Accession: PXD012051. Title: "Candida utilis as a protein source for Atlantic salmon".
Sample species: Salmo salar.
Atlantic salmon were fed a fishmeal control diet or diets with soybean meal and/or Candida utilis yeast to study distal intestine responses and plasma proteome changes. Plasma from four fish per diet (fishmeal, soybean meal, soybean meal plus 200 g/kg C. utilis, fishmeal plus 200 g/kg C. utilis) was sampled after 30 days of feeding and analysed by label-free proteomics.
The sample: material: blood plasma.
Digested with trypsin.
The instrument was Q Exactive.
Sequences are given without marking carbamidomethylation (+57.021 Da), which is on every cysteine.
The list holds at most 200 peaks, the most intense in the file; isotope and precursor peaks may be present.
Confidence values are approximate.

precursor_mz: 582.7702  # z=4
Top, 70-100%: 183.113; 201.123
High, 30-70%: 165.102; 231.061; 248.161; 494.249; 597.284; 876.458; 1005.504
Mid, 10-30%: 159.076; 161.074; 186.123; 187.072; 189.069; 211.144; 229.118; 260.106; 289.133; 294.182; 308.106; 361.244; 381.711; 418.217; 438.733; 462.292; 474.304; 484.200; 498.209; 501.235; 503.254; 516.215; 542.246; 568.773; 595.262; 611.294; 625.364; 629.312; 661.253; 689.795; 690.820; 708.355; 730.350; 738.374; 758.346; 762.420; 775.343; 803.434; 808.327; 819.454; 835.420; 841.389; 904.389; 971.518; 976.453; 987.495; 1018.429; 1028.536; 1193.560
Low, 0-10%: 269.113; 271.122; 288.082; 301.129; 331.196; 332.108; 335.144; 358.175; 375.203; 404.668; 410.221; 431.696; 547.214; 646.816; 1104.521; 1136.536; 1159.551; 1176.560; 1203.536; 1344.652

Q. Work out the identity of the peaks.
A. 248.161 y2+, 361.244 y3+, 462.292 y4+, 762.420 y6+, 381.711 y6++, 410.221 y7++, 876.458 y8+, 438.733 y8++, 1005.504 y9+, 503.254 y9++, 1136.536 y10+, 568.773 y10++, 1193.560 y11+, 597.284 y11++, 646.816 y12++, 229.118 b2+, 987.495 y9-H2O+, 494.249 y9-H2O++, 358.175 b3-H2O+, 775.343 b6-H2O+, 904.389 b7-H2O+, 1018.429 b8-H2O+, 201.123 a2+, 159.076 internal EG-CO, 161.074 internal GM-CO, 187.072 internal EG, 189.069 internal GM, 289.133 internal CK, 301.129 internal HY, 308.106 internal FC, 547.214 internal CKEE

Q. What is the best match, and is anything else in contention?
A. EVFCKEENVGMEGGHYTLTK [99%]

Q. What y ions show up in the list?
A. y2, y3, y4, y6, y7, y8, y9, y10, y11 and y12.